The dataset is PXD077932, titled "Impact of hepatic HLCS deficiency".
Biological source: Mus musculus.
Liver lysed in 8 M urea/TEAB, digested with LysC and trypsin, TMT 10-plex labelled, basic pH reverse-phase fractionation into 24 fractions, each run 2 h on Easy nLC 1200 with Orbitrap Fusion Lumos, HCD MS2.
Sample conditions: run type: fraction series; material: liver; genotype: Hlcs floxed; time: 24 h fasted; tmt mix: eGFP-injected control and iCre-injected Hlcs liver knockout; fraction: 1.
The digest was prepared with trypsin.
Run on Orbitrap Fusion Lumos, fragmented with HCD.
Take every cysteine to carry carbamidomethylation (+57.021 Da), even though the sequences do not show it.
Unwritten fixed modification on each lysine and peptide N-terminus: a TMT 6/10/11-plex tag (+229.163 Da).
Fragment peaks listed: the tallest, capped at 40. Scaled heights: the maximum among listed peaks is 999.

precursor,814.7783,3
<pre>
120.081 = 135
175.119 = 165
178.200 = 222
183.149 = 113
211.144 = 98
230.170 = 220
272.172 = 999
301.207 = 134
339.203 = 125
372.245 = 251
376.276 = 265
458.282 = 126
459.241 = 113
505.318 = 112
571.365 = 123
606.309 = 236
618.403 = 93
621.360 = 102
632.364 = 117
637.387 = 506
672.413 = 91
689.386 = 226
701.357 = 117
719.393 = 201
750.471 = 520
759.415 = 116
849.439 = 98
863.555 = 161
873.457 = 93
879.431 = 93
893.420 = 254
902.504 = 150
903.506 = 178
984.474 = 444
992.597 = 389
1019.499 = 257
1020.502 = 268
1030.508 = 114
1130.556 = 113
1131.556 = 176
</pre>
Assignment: AAPPALLEPLQQPADVSQDPR
Confidence: almost certain, 99%
Chemical formula: C105[13C]4H177N28[15N]O34
Calculated monoisotopic mass: 2441.3117 Da
Precursor error: +0.5 ppm
Bond coverage: 10 of 20
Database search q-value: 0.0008
Protein's organism: Mus musculus
Residues the ladder does not order: P3-A5, P9-Q12, P13-D15, V16-D19
Peaks accounted for:
y2	272.172
b6	750.471
b5	637.387
y9	984.474
b8	992.597
b2	372.245
intact tag	230.170
y1	175.119
b7	863.555
b1	301.207
PLQ internal	339.203
y6	701.357
PL-CO internal	183.149
PPALLE internal	621.360
PL internal	211.144
Likely interfering peptide: GGDFLEGNIITGAQM(+15.99)SQVNSR, charge 3, m/z 813.74; its peaks: b3 459.241, b4 606.309, b5 719.393, b8 1019.499